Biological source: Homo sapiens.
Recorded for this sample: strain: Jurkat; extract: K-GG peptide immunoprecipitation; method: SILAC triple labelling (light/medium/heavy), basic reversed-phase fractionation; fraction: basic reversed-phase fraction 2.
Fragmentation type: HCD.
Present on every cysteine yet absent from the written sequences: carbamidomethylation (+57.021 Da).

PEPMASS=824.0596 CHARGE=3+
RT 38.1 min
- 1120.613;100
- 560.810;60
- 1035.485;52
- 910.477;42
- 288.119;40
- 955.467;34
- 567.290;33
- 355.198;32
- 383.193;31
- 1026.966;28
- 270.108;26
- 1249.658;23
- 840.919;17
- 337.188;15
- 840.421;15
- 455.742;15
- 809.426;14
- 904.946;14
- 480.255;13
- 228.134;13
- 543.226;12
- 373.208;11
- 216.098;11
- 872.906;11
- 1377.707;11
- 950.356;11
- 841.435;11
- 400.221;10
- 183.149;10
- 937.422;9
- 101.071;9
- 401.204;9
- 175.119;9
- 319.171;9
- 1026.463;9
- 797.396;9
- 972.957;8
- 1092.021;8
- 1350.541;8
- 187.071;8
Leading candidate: EGTICTESSQQ[Deamidated]EPITKSGFTRL
ID confidence: 60%
Next best: EGTICTESSQ[Deamidated]QEPITKSGFTRL 25%
Too few site-determining ions to place the modification firmly.
Protein match: E3 ubiquitin-protein ligase RNF10 (RNF10, Q8N5U6) | Location: 479-500 | Precursor neutral mass: 2469.157 Da
Interpreted peaks (top candidate):
  101.071 imm. Q
  187.071 b2
  270.108 b3-H2O
  288.119 b3
  373.208 a4
  383.193 b4-H2O
  401.204 b4
  543.226 b5-H2O
  840.421 y15^2
  840.919 y15^2 M+1
  904.946 y16^2
  955.467 y17^2
  1026.463 y18-H2O^2
  1026.966 y18-NH3^2
  1035.485 y18^2
  1092.021 y19^2
  1377.707 y12